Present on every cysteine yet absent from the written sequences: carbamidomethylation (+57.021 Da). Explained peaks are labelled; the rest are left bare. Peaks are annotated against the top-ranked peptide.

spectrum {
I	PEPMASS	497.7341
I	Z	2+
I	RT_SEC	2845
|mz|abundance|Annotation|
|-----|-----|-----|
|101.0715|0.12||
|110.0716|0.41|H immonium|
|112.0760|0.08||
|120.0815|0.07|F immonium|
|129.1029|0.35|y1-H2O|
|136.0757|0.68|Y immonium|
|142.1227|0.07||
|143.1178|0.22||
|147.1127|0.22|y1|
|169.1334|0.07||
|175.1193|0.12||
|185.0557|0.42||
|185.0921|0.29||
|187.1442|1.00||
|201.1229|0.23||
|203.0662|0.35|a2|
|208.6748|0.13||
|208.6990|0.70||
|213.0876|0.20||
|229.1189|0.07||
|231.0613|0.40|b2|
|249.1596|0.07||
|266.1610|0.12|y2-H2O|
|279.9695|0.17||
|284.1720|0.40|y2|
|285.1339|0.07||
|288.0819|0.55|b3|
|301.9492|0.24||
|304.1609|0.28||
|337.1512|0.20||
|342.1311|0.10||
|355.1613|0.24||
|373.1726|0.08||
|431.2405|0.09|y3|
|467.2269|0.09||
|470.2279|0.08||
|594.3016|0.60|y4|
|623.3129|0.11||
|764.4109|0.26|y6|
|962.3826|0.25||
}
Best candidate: DDGIYFHK
How sure: 0.99
Next best: -
Mods: none
Matched intensity: 44%
Backbone bonds with an ion: 6 of 7
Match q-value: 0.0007
Neutral mass: 993.454 Da
Order not fixed by the main ion series: none

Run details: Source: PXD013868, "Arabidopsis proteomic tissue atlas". Species: Arabidopsis thaliana. Tissues homogenized, trypsin digested; full proteome fractionated by hydrophilic strong anion exchange (24 fractions), phosphopeptides IMAC-enriched and basic RP fractionated; native SEC (Superose 6, 80 fractions); DDA on Q Exactive HF. Recorded for this sample: strain: Columbia-0; genotype: wild type. Enzymatic digestion was performed using trypsin. The measurements used Q Exactive HF as the mass spectrometer and HCD for fragmentation.